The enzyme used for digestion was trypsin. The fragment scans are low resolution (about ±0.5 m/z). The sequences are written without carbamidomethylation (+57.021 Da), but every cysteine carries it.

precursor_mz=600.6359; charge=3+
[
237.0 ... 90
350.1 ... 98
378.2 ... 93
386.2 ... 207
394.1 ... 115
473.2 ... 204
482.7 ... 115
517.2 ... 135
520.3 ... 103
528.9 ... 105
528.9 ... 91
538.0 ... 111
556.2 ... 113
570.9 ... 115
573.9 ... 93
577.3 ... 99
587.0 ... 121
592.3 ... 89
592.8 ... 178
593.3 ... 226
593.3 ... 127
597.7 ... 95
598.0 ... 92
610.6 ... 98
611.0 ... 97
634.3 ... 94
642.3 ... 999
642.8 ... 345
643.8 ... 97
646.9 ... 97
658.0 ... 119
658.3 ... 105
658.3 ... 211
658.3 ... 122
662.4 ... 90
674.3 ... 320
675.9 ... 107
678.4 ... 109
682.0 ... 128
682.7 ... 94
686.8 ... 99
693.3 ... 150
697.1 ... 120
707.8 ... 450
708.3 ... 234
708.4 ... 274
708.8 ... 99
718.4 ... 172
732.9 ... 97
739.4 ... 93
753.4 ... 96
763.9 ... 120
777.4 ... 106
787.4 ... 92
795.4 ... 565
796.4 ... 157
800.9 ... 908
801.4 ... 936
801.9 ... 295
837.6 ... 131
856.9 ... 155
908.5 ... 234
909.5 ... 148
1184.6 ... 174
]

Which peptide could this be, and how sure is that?
AQWMVYLIHNAPGGSR
ID confidence: very strong
Alternative assignments: none

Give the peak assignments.
473.2 [y(5)+]; 658.3 [y(7)+]; 795.4 [y(8)+]; 908.5 [y(9)+]; 1184.6 [y(11)+]; 593.3 [y(11)++]; 642.3 [y(12)++]; 707.8 [y(13)++]; 801.4 [y(14)++]; 386.2 [b(3)+]; 517.2 [b(4)+]; 796.4 [y(8)+ iso1]; 909.5 [y(9)+ iso1]

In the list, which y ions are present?
y5, y7, y8, y9, y11, y12, y13 and y14.

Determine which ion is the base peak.
Ion y(12)++ is the peak at m/z 642.3: the last 12 residues (VYLIHNAPGGSR), charge 2+.